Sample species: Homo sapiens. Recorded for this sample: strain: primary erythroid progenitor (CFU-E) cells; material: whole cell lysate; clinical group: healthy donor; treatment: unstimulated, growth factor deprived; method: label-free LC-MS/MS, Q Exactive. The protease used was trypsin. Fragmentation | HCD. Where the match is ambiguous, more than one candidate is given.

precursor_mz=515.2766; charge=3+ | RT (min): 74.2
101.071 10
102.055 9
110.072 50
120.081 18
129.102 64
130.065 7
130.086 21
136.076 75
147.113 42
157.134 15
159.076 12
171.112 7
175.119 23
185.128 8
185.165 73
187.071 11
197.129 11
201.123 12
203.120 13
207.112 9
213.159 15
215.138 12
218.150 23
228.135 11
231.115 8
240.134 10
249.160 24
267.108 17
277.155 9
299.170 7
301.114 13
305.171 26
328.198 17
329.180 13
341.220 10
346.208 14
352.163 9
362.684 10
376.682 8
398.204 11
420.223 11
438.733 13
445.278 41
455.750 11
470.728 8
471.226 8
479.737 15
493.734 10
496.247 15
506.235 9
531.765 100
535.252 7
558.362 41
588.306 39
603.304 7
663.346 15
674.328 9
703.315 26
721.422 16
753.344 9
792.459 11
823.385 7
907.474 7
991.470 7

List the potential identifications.
HEKEIDAYIVQAK
How sure: 99%

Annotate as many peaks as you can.
ion	m/z
immonium Q	101.071
immonium E	102.055
immonium H	110.072
y1-18	129.102
y1-17	130.086
immonium Y	136.076
y1	147.113
y2-17	201.123
y2	218.150
b2	267.108
int. VQA	299.170
y3-18	328.198
y3-17	329.180
int. IVQ	341.220
y3	346.208
b6^2+	376.682
y4	445.278
b8^2+	493.734
b4-18	506.235
y5	558.362
y6	721.422
y7	792.459
b7	823.385